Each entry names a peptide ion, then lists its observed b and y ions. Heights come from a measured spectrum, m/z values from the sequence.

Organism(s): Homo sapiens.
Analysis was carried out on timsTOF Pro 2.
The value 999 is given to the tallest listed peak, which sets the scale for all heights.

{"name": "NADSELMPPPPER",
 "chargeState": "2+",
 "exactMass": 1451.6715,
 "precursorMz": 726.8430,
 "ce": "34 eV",
 "mass": [301.114, 388.146, 401.214, 498.267, 517.189, 595.320, 630.273, 692.373, 761.313, 823.413, 858.366, 936.497, 1052.472, 1065.540, 1152.572],
 "rel_int": [62, 105, 64, 143, 112, 124, 205, 999, 152, 121, 107, 29, 86, 102, 29],
 "label": ["b3", "b4", "y3", "y4", "b5", "y5", "b6", "y6", "b7", "y7", "b8", "y8", "b10", "y9", "y10"]}

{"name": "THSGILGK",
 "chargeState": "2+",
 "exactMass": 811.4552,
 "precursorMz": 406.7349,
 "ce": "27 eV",
 "mass": [204.134, 239.114, 317.218, 326.146, 383.167, 430.302, 487.324, 496.251, 574.356, 609.336, 666.357, 711.415],
 "rel_int": [436, 999, 424, 563, 818, 212, 254, 726, 848, 254, 248, 61],
 "label": ["y2", "b2", "y3", "b3", "b4", "y4", "y5", "b5", "y6", "b6", "b7", "y7"]}

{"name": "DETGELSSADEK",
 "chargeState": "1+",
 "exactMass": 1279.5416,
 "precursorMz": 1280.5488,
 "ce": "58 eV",
 "mass": [346.124, 391.182, 403.146, 462.219, 532.189, 549.251, 636.284, 645.273, 732.305, 749.368, 819.337, 935.432, 1005.401, 1036.479, 1134.443],
 "rel_int": [604, 999, 428, 428, 285, 110, 110, 483, 318, 340, 263, 395, 428, 121, 395],
 "label": ["b3", "y3", "b4", "y4", "b5", "y5", "y6", "b6", "b7", "y7", "b8", "y9", "b10", "y10", "b11"]}